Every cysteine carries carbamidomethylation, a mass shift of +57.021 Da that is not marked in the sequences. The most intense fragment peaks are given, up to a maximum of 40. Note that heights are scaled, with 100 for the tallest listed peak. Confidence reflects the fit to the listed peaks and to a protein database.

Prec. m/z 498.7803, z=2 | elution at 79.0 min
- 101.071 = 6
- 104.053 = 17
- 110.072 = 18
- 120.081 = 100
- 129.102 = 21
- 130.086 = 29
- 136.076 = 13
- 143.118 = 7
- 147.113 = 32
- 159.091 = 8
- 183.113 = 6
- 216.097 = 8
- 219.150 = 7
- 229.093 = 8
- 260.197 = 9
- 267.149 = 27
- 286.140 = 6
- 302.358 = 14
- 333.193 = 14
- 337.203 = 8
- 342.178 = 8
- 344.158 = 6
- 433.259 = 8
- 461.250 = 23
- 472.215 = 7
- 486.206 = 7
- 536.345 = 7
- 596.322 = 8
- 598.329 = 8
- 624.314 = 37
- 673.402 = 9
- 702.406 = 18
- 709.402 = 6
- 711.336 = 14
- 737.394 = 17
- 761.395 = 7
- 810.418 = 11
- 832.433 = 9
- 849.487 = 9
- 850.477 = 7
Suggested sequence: FFNNILTK
Confidence: probable, 90%
Mods: none | Molecular formula: C48H73N11O12 | Monoisotopic mass: 995.5440 Da | Matched intensity: 43% | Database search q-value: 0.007 | Protein match: Cardiolipin-specific deacylase 1, mitochondrial (CLD1, P53264) | Residues: 433-440 | Species: Saccharomyces cerevisiae | Order not shown by the fragments: N3-T7
Annotated peaks:
mz,ion
120.081,immonium F
129.102,y1-18
130.086,y1-17
147.113,y1
267.149,a2
342.178,internal NNI
702.406,y6
832.433,b7-18
849.487,y7
Looks chimeric with: NTGAQVIVSGAYWK [z=3] - b2 216.097, y2 333.193, b4 344.158, b5 472.215, y5 624.314, y7 810.418

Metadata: The material is from Saccharomyces cerevisiae. Recorded for this sample: material: isolated mitochondria; extract: digitonin-solubilised protein complexes, blue native gel slice; fraction: gel slice 113. Peptides were generated by digestion with trypsin. Data acquired on Orbitrap Exploris 480.